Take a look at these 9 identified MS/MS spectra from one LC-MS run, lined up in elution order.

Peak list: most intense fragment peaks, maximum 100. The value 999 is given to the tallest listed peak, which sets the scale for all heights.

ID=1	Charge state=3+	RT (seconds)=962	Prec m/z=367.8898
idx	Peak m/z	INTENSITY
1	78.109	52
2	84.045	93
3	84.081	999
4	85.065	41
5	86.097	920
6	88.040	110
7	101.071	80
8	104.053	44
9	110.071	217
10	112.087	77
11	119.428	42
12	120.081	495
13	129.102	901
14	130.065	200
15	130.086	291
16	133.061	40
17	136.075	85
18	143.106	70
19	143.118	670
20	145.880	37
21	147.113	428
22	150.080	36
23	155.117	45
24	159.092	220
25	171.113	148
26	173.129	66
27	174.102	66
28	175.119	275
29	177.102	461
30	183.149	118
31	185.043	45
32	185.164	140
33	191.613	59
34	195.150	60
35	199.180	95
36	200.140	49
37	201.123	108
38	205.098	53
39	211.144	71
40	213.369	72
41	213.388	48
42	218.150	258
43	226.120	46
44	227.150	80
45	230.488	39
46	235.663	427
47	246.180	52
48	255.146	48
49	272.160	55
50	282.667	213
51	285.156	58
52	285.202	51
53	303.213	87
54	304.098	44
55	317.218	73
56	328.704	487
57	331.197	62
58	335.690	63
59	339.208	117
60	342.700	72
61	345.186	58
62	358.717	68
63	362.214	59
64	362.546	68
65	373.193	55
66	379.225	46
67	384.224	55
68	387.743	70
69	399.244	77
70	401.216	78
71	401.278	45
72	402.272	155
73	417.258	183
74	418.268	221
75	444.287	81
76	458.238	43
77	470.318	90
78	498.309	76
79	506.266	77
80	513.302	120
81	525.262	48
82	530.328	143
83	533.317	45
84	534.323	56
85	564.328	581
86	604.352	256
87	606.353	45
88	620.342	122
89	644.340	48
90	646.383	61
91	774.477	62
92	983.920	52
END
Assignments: {"y1": 147.113, "y2": 218.150, "y3": 317.218, "y4": 418.268, "y5": 604.352, "b2": 285.202, "b2^2": 143.106, "b3": 399.244, "b4": 498.309, "b5^2": 342.700, "y1-H2O": 129.102, "y1-NH3": 130.086, "y2-H2O": 200.140, "y2-NH3": 201.123, "b3-NH3^2": 191.613, "b6-H2O^2": 384.224, "a4": 470.318, "precursor-NH3^3": 362.214, "immonium K-NH3": 84.081, "immonium R-NH3": 112.087, "immonium W": 159.092, "precursor-NH3^3 M+1": 362.546}
Interpretation: RKNVWTVAK
Confidence in the match: 99%
Close rivals: none in contention

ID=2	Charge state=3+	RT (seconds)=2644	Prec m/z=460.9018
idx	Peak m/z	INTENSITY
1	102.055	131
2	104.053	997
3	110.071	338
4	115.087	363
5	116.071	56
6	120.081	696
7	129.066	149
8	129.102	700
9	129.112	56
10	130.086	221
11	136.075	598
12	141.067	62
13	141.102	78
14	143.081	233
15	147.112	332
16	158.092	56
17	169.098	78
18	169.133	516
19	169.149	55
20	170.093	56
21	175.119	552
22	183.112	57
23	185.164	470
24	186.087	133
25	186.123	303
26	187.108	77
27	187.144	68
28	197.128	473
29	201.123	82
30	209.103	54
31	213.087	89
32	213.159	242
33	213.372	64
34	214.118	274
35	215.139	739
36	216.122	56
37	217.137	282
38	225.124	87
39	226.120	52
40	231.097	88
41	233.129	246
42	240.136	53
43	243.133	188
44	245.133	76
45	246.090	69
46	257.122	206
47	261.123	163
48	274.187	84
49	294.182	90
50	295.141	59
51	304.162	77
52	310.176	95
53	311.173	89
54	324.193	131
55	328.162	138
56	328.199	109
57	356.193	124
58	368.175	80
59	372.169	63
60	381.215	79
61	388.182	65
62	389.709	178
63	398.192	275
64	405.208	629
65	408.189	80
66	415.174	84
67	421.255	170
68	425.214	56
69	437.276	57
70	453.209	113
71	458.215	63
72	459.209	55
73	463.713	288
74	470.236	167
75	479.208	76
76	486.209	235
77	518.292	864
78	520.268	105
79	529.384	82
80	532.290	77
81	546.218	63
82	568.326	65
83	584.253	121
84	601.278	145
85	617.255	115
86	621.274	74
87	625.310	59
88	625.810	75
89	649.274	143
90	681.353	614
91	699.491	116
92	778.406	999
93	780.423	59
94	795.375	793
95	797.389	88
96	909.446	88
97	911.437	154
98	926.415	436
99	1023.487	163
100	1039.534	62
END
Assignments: {"y1": 147.112, "y2": 310.176, "y3": 381.215, "y7": 795.375, "y7^2": 398.192, "y8": 926.415, "y8^2": 463.713, "b2": 243.133, "y1-H2O": 129.102, "y1-NH3": 130.086, "b2-H2O": 225.124, "b3-H2O": 324.193, "b4-H2O": 437.276, "a1": 102.055, "a2": 215.139, "internal-MGG": 246.090, "internal-YHA": 372.169, "internal-GGYH": 415.174, "immonium M": 104.053, "immonium H": 110.071, "immonium Y": 136.075}
Interpretation: EIVLMGGYHAYK
Confidence in the match: 90%
Close rivals: none in contention

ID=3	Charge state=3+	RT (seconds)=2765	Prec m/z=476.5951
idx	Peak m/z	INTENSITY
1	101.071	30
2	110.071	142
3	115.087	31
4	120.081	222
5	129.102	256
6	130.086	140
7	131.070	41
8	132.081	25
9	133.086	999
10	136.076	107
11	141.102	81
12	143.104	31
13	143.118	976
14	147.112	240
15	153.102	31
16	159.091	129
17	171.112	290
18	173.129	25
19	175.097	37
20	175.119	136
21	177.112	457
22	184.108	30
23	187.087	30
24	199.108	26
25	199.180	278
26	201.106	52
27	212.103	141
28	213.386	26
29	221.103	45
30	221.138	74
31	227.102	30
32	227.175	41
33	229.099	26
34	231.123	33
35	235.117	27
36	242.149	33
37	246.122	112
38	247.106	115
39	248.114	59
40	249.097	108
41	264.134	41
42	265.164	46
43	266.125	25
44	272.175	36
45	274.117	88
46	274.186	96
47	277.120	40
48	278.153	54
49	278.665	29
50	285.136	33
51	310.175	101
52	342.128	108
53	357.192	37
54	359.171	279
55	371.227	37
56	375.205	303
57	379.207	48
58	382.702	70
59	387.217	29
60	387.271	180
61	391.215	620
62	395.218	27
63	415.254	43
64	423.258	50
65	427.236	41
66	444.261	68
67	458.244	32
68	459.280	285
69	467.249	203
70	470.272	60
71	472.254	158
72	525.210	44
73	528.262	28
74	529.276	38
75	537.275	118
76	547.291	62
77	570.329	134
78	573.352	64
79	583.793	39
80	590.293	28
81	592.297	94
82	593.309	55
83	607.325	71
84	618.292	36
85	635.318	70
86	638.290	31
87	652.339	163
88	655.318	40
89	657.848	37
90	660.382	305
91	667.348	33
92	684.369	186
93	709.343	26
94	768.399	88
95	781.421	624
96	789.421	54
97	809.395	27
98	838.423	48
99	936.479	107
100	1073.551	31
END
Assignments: {"y1": 147.112, "y2": 278.153, "y3": 375.205, "y5": 547.291, "y6": 660.382, "y7": 789.421, "y7^2": 395.218, "y8": 936.479, "y9": 1073.551, "y9^2": 537.275, "y11^2": 657.848, "b2": 227.175, "b6": 768.399, "y1-H2O": 129.102, "y1-NH3": 130.086, "y4-H2O": 458.244, "y5-H2O": 529.276, "y9-H2O^2": 528.262, "y10-H2O^2": 592.297, "a2": 199.180, "internal-LQH": 379.207, "immonium Q": 101.071, "immonium H": 110.071, "immonium F": 120.081}
Interpretation: LLQHFEIATPMK
Confidence in the match: 99%
Close rivals: none in contention

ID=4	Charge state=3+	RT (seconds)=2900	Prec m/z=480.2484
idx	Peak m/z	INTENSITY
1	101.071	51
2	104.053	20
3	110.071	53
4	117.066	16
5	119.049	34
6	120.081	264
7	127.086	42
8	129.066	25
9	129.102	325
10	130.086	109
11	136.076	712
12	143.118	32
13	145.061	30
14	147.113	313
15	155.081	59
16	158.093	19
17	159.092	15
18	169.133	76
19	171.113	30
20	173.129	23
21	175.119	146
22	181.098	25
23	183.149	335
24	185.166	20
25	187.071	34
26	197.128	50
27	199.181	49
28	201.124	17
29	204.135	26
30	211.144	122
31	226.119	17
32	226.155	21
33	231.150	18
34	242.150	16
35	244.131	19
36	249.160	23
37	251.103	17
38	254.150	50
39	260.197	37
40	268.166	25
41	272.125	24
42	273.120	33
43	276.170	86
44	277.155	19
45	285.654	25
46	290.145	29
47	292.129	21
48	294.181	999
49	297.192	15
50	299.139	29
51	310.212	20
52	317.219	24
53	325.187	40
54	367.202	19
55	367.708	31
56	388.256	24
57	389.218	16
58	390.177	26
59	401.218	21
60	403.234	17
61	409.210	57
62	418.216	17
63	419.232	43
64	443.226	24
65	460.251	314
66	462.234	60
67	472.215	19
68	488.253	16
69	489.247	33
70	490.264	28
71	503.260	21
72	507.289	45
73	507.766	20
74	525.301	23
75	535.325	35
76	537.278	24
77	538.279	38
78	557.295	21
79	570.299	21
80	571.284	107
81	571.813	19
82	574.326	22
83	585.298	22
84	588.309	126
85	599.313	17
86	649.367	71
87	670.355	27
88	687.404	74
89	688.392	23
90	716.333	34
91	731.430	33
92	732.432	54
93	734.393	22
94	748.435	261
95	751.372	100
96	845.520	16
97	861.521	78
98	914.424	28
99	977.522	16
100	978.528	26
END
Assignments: {"y1": 175.119, "y2": 290.145, "y3": 403.234, "y4": 460.251, "y5": 588.309, "y6": 751.372, "y7": 914.424, "b2": 155.081, "b3": 254.150, "b4": 325.187, "b6": 525.301, "y1-NH3": 158.093, "y2-NH3": 273.120, "y4-NH3": 443.226, "y5-H2O": 570.299, "y5-NH3": 571.284, "y5-H2O^2": 285.654, "b6-H2O": 507.289, "b7-H2O": 670.355, "a2": 127.086, "a3": 226.155, "a4": 297.192, "internal-PVA": 268.166, "internal-YQGL": 462.234, "immonium Q": 101.071, "immonium Y": 136.076}
Interpretation: GPVASIYYQGLDR
Confidence in the match: 99%
Close rivals: none in contention

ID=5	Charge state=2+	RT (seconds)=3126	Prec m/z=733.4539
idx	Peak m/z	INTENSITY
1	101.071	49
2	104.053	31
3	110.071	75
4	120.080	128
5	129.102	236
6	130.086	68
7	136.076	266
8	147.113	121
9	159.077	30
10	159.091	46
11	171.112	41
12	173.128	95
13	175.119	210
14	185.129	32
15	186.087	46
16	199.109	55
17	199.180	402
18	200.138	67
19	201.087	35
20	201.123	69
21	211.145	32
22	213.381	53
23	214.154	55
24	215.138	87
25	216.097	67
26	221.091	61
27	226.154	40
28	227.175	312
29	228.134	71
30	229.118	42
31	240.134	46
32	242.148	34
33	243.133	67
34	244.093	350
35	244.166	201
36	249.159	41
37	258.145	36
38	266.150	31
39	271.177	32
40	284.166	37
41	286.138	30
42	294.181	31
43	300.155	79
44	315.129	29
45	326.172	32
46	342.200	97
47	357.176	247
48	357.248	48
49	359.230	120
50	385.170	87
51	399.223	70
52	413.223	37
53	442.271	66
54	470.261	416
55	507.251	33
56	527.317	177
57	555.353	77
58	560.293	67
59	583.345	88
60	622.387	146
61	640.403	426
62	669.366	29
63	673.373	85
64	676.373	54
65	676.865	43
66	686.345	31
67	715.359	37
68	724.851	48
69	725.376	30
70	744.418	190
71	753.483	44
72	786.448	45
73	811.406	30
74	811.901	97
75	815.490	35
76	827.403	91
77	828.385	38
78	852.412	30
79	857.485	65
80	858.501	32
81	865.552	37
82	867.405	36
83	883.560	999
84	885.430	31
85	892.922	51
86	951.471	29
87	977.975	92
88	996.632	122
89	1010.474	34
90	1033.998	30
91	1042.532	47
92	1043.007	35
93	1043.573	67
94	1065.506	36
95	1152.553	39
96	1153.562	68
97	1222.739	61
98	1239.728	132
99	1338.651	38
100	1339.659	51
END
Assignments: {"y1": 147.113, "y2": 244.166, "y3": 357.248, "y8": 883.560, "y11": 1239.728, "b2": 227.175, "b3": 342.200, "b4": 470.261, "b5": 583.345, "b11": 1222.739, "y1-H2O": 129.102, "y1-NH3": 130.086, "y2-H2O": 226.154, "y8-H2O": 865.552, "a2": 199.180, "a5": 555.353, "internal-PTS": 286.138, "internal-IDQ": 357.176, "internal-IPTS": 399.223, "internal-PTSLK": 527.317, "internal-PTSLKL": 640.403, "immonium Q": 101.071}
Interpretation: LIDQIPTSLKLPK
Confidence in the match: 99%
Close rivals: none in contention

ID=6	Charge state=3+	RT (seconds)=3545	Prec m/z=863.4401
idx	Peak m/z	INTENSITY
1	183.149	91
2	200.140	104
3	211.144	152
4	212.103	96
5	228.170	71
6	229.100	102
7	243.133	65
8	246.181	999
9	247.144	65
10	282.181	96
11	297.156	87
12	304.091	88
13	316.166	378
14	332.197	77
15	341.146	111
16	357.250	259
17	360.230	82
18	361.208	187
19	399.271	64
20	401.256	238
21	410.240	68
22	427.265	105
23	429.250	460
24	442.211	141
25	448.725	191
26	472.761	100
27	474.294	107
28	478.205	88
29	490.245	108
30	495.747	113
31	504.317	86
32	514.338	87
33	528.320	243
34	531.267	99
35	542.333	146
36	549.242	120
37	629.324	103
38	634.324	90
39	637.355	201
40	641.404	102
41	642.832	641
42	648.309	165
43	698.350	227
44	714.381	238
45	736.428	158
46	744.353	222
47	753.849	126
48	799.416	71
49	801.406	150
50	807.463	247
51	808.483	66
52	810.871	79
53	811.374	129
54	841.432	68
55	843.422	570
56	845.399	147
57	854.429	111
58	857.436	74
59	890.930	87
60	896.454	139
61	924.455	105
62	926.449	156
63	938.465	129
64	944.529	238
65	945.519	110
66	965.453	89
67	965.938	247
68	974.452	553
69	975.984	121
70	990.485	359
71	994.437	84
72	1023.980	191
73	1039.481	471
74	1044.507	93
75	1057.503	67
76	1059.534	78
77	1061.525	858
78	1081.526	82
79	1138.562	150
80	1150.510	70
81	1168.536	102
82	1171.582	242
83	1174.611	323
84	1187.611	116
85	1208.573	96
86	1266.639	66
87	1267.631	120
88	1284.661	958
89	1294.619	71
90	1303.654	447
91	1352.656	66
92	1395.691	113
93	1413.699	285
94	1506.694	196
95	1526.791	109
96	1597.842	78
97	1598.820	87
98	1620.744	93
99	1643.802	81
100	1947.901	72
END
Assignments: {"y6": 714.381, "y7": 801.406, "y8": 938.465, "y11": 1294.619, "y13": 1506.694, "y13^2": 753.849, "y14": 1620.744, "y14^2": 810.871, "y17": 1947.901, "y17^2": 974.452, "y18^2": 1023.980, "b2": 211.144, "b3": 282.181, "b4": 429.250, "b5": 542.333, "b6": 641.404, "y17-H2O^2": 965.453, "y17-NH3^2": 965.938, "a2": 183.149, "a4": 401.256, "a5": 514.338, "precursor-H2O^3": 857.436, "y14^2 M+1": 811.374}
Interpretation: IPAFIVPMVNPDNNQHSPNENLK
Confidence in the match: 99%
Close rivals: none in contention
Apparently also in the isolation window: KANLSDDVFAIEPNEHAVYLDVK (3+, m/z 863.11): b2 200.140, y2 246.181, y3 361.208, b4 427.265, y4 474.294, b6 629.324, y5 637.355, y6 736.428, b7 744.353, y7 807.463, b8 843.422, b9 990.485, b10 1061.525, b11 1174.611, y10 1187.611, y11 1284.661, b12 1303.654, y12 1413.699, y13 1526.791, b15 1643.802

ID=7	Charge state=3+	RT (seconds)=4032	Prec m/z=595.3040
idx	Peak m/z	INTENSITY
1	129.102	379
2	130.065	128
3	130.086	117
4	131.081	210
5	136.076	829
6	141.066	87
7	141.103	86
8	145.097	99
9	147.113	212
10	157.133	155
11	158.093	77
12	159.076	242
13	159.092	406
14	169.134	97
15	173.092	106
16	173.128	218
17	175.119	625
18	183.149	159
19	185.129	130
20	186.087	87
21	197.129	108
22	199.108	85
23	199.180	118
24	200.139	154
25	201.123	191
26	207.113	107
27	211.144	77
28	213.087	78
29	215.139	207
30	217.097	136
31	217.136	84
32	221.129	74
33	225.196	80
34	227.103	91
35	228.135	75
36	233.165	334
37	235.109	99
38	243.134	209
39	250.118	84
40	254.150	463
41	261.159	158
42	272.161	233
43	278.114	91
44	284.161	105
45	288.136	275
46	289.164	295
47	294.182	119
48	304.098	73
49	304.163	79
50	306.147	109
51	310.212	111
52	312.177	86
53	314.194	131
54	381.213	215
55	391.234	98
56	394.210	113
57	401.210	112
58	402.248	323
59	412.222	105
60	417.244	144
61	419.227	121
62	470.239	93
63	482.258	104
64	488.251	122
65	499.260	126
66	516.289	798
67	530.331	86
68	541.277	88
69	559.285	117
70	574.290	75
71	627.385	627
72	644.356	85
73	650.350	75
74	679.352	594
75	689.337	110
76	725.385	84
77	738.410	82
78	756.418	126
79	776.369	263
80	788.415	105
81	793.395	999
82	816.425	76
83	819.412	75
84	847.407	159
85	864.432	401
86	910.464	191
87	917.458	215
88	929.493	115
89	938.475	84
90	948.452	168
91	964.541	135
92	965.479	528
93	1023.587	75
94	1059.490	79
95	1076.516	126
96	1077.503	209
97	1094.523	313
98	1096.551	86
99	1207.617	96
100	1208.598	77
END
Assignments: {"y1": 175.119, "y2": 289.164, "y3": 402.248, "y4": 516.289, "y5": 679.352, "y6": 793.395, "y7": 864.432, "y8": 965.479, "y9": 1094.523, "y10": 1207.617, "b2": 159.076, "b3": 272.161, "b4": 419.227, "y1-NH3": 158.093, "y4-NH3": 499.260, "y6-NH3": 776.369, "y7-NH3": 847.407, "y8-NH3": 948.452, "y9-H2O": 1076.516, "y9-NH3": 1077.503, "b2-H2O": 141.066, "b3-H2O": 254.150, "b5-H2O": 488.251, "b6-H2O": 559.285, "a2": 131.081, "a4": 391.234, "internal-TA-CO": 145.097, "internal-AL-CO": 157.133, "internal-TA": 173.092, "internal-SL-CO": 173.128, "internal-AL": 185.129, "internal-AN": 186.087, "internal-NI-CO": 200.139, "internal-SL": 201.123, "internal-FS-CO": 207.113, "internal-LE-CO": 215.139, "internal-FS-H2O": 217.097, "internal-NI": 228.135, "internal-LF-CO": 233.165, "internal-FS": 235.109, "internal-LE": 243.134, "internal-NY-CO": 250.118, "internal-LF": 261.159, "internal-NY": 278.114, "internal-FSA-H2O": 288.136, "internal-FSA": 306.147, "immonium Y": 136.076}
Interpretation: ASLFSALETANYNINR
Confidence in the match: 99%
Close rivals: none in contention

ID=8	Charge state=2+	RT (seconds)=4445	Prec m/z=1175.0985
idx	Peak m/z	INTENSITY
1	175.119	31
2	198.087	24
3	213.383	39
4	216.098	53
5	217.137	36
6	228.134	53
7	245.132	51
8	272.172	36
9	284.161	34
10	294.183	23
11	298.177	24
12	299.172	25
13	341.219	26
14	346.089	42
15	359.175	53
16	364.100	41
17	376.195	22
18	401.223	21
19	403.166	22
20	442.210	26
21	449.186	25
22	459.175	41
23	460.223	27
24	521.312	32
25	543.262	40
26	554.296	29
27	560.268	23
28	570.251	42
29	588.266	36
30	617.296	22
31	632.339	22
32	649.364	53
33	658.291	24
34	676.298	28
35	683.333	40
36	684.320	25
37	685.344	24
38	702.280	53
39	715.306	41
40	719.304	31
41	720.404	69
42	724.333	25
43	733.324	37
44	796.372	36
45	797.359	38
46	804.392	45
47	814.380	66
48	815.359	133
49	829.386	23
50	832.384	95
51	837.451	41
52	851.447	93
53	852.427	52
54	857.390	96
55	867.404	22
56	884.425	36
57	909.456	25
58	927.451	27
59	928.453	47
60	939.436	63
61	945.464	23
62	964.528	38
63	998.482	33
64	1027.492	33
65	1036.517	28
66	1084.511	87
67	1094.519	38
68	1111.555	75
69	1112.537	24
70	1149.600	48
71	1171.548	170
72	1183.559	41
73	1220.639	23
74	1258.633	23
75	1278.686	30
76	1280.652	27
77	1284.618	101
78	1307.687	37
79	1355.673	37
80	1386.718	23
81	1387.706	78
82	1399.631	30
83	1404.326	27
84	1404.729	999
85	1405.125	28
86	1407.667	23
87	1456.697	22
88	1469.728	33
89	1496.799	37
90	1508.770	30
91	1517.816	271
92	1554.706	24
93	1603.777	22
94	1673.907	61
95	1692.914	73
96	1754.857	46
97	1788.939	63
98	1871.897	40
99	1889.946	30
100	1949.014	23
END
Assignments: {"y2": 294.183, "y4": 521.312, "y5": 649.364, "y6": 720.404, "y7": 851.447, "y8": 964.528, "y10": 1149.600, "y11": 1220.639, "y12": 1307.687, "y13": 1404.729, "y14": 1517.816, "y16": 1673.907, "y16^2": 837.451, "y17": 1788.939, "y18": 1889.946, "b2": 245.132, "b3": 359.175, "b4": 460.223, "b6": 676.298, "b7": 733.324, "b8": 832.384, "b9": 945.464, "y5-NH3": 632.339, "y13-H2O": 1386.718, "y13-NH3": 1387.706, "b4-H2O": 442.210, "b5-H2O": 543.262, "b6-H2O": 658.291, "b7-H2O": 715.306, "b8-H2O": 814.380, "b8-NH3": 815.359, "b9-H2O": 927.451, "b9-NH3": 928.453, "b11-H2O": 1111.555, "b11-NH3": 1112.537, "b12-NH3": 1183.559, "a2": 217.137, "a8": 804.392, "internal-NT-H2O": 198.087, "internal-NT": 216.098, "internal-IN": 228.134, "internal-IPS": 298.177, "internal-NAI": 299.172, "internal-PSANAI": 554.296}
Interpretation: MINTTDGVIPSANAIMAQNLFK
Confidence in the match: 99%
Close rivals: none in contention

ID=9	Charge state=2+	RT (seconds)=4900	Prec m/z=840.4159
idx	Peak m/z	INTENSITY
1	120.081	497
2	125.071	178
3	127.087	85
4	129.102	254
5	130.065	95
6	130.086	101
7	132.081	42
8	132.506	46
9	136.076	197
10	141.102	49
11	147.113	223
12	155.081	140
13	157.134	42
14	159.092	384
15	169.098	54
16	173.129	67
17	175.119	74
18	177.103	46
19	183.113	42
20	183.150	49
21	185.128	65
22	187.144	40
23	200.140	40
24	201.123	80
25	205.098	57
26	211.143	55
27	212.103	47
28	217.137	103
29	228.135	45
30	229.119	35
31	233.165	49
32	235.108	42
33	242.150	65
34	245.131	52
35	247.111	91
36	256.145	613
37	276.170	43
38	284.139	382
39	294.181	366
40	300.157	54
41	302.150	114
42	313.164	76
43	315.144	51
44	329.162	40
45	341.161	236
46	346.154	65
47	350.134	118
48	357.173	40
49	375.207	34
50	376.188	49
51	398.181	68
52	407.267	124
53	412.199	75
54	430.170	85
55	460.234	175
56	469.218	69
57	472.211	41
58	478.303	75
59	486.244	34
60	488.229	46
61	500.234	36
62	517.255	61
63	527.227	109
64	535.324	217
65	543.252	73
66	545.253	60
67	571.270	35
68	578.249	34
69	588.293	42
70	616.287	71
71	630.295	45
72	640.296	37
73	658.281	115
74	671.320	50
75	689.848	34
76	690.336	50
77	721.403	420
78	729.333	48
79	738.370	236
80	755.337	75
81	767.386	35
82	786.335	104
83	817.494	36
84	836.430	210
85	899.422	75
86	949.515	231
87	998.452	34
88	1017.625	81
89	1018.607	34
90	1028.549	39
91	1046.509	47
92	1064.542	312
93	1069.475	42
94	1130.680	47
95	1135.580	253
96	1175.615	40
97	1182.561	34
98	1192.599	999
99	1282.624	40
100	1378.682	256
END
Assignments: {"y1": 147.113, "y2": 294.181, "y3": 407.267, "y4": 478.303, "y5": 535.324, "y6": 721.403, "y7": 836.430, "y8": 949.515, "y9": 1064.542, "y10": 1135.580, "y11": 1192.599, "y12": 1378.682, "y12^2": 689.848, "y13^2": 738.370, "b2": 205.098, "b3": 302.150, "b4": 488.229, "b5": 545.253, "b6": 616.287, "y1-H2O": 129.102, "y1-NH3": 130.086, "y2-H2O": 276.170, "y11-NH3^2": 588.293, "b3-H2O": 284.139, "a2": 177.103, "a4": 460.234, "a5": 517.255, "internal-GP-CO": 127.087, "internal-GP": 155.081, "internal-AI-CO": 157.134, "internal-AI": 185.128, "internal-DL-CO": 201.123, "internal-DL": 229.119, "internal-GAI": 242.150, "internal-ADL": 300.157, "internal-WGA": 315.144, "internal-GPW": 341.161, "internal-GPWG": 398.181, "internal-PWGA": 412.199, "internal-WGAD": 430.170, "internal-PWGAD": 527.227, "immonium F": 120.081, "immonium W": 159.092}
Interpretation: FGPWGADLDWGAIFK
Confidence in the match: 99%
Close rivals: none in contention

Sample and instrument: The sample originates from Maribacter sp. MAR_2009_72. Recorded for this sample: strain: MAR_2009_72 (DSM 29384); material: cells; medium: HaHa_100V with 0.3 g/L casamino acids; treatment: galactose; dose: 2 g/L; time: harvest at OD600 0.25. Digest: trypsin. MS instrument: Q Exactive HF | fragmentation: HCD.